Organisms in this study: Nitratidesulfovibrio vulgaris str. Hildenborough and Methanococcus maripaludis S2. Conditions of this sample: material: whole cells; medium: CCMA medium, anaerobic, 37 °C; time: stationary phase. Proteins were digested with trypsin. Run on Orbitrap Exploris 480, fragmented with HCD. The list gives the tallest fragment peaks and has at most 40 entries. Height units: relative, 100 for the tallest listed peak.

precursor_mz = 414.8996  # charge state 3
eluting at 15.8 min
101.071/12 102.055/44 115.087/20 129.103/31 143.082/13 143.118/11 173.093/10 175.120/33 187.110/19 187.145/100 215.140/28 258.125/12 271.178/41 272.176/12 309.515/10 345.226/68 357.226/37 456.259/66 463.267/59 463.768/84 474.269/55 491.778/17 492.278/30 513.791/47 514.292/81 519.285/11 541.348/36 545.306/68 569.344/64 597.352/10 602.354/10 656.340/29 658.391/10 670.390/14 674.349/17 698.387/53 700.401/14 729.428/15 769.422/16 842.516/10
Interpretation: IREGLEAEGLR
Reliability: 99%
Other possibilities: none in contention
PTMs: none | Chemical formula: C52H91N17O18 | Mass error: +3.4 ppm | Share of listed intensity explained: 46% | Observed mass: 1241.677 Da
Peaks accounted for: 175.120 is y1 | 345.226 is y3 | 474.269 is y4 | 545.306 is y5 | 674.349 is y6 | 456.259 is b4 | 569.344 is b5 | 698.387 is b6 | 769.422 is b7 | 271.178 is y2-NH3 | 656.340 is y6-H2O | 541.348 is a5 | 670.390 is a6 | 102.055 is imm E